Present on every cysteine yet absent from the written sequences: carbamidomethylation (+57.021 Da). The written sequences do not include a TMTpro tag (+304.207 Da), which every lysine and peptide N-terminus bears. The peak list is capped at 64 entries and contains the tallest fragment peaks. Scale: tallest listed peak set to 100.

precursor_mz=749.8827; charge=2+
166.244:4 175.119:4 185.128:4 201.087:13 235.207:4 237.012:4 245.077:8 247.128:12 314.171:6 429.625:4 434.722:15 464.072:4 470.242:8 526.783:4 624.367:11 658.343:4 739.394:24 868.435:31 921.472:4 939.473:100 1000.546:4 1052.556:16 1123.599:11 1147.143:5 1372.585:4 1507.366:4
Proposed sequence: TAFDEAIAELD
Assignment confidence: 99%
Chemical formula: C60[13C]7H104N12[15N]2O24; Error: -1.0 ppm; Bond coverage: 7 of 10; Observed mass: 1497.751 Da; Termini: one end was not made by the enzyme; Order taken from the database: T1-F3, L10-D11
Assigned peaks: 185.128 AI internal; 201.087 EA internal; 245.077 DE internal; 247.128 y2+; 314.171 EAI internal; 624.367 b3+; 739.394 b4+; 868.435 b5+; 939.473 b6+; 1052.556 b7+; 1123.599 b8+

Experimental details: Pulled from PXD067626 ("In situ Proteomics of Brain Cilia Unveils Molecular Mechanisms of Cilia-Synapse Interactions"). Sample origin: Mus musculus. Recorded for this sample: extract: streptavidin-enriched biotinylated proteins; fraction: fraction 1. The peptides result from digestion with trypsin. Fragmentation | HCD.